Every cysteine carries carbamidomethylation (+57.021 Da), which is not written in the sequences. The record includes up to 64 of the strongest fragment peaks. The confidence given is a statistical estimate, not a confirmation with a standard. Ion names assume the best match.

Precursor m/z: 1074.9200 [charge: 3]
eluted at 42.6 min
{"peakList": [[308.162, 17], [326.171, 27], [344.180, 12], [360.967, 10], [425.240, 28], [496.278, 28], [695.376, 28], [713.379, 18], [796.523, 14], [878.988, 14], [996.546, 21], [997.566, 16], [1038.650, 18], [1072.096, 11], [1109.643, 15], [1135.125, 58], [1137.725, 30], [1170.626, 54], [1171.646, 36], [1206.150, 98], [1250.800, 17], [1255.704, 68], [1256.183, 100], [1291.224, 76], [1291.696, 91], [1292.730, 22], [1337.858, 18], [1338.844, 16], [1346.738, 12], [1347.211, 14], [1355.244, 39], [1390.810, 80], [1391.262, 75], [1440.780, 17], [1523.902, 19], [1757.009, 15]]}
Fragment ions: 996.546: y11, 1109.643: y12, 878.988: y18²⁺, 1135.125: y24²⁺, 1170.626: y25²⁺, 1206.150: y26²⁺, 1255.704: y27²⁺, 1291.224: y28²⁺, 1355.244: y29²⁺, 344.180: b3, 713.379: b7, 1346.738: y29-NH3²⁺, 326.171: b3-H2O, 425.240: b4-H2O, 496.278: b5-H2O, 695.376: b7-H2O
Call: ELTVAQAVAAGADVVAFSGDKLLGGPQAGVVVGR (0.90)
PTMs: none; Elemental formula: C142H236N40O45; Precursor mass error: -0.8 ppm; Intensity explained: 48%; Bonds covered: 10 of 33; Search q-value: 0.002; Protein match: L-seryl-tRNA(Sec) selenium transferase (selA, A0AAE6G055); Measured neutral mass: 3221.738 Da; Residues the ladder does not order: E1-T3, V4-A5, G11-A16, F17-L22, G24-R34
Probable co-eluting peptide: MFMDTDASLVEINPLVILK (2+), giving 1038.650: y9, 1137.725: y10, 1250.800: y11, 1523.902: y14

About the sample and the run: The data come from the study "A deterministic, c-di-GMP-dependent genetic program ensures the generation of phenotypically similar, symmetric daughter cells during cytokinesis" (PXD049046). Sample source (organism): Myxococcus xanthus. Sample conditions: material: cells; treatment: biotin 100 µM and cephalexin 35 µg/ml; time: 4 h; medium: 1% CTT liquid medium; extract: streptavidin enrichment of biotinylated proteins, on-bead tryptic digest. The digestion used trypsin. For these measurements the instrument was Orbitrap Exploris 480 and fragmentation was done by HCD.